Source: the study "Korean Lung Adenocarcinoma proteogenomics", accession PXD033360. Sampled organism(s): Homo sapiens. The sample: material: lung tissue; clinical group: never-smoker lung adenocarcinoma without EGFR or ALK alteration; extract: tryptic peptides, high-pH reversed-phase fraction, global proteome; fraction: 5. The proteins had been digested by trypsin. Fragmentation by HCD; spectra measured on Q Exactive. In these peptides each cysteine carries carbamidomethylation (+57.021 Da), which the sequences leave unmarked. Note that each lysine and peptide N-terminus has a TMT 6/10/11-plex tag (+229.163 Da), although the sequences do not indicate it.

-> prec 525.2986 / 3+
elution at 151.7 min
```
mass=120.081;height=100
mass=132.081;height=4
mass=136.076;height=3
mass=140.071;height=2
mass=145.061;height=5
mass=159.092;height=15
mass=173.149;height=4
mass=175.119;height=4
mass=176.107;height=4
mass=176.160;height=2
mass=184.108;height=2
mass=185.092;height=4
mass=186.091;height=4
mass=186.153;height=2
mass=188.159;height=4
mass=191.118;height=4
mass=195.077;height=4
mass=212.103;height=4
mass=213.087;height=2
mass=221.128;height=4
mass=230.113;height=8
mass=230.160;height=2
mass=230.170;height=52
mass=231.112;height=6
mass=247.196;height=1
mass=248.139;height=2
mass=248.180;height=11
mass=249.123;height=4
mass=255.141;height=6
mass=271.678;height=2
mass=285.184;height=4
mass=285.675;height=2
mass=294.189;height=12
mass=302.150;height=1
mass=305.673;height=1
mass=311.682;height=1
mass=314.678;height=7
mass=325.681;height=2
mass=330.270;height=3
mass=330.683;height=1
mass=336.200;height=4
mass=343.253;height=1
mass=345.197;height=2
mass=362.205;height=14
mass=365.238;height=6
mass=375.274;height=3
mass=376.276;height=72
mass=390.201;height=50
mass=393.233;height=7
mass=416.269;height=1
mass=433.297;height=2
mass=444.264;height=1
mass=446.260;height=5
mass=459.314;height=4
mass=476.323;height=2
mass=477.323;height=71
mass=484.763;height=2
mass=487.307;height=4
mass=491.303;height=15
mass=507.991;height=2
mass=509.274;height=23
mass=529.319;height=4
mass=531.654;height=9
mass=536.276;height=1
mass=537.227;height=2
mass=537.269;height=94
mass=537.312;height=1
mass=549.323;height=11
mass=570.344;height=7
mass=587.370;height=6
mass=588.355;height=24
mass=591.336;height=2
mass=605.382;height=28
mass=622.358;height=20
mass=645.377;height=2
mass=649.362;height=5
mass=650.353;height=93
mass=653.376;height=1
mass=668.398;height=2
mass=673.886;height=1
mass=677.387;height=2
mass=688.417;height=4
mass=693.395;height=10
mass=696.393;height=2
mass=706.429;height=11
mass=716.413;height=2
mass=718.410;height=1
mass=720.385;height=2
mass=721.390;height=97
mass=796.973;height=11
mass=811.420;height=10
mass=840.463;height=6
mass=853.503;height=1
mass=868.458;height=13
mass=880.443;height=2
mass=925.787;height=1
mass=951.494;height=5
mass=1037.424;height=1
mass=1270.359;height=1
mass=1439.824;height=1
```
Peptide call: CFLAFTQTK
Certainty: 99%
Modified residues: only the fixed ones; Molecular formula: C67[13C]8H118N14[15N]2O18S; Calculated monoisotopic mass: 1572.8740 Da; Precursor error: -0.0 ppm; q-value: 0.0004; Protein match: Tetranectin (CLEC3B, P05452); Protein positions: 81-89; Species: Homo sapiens; Precursor neutral mass: 1572.874 Da; Order not shown by the fragments: none
Peak annotations: imm. F (120.081), internal TQ-18 (212.103), internal FT-28 (221.128), internal TQ (230.113), y2-18^2+ (230.160), cleaved tag (230.170), internal FT-18 (231.112), internal FT (249.123), y3-18^2+ (294.189), a1 (362.205), y1 (376.276), b1 (390.201), y2-18 (459.314), y2 (477.323), a2 (509.274), b2 (537.269), y3-18 (587.370), y3-17 (588.355), y3 (605.382), a3 (622.358), b3 (650.353), y4-18 (688.417), a4 (693.395), y4 (706.429), b4 (721.390), a5 (840.463), y5 (853.503), b5 (868.458), b6-18 (951.494)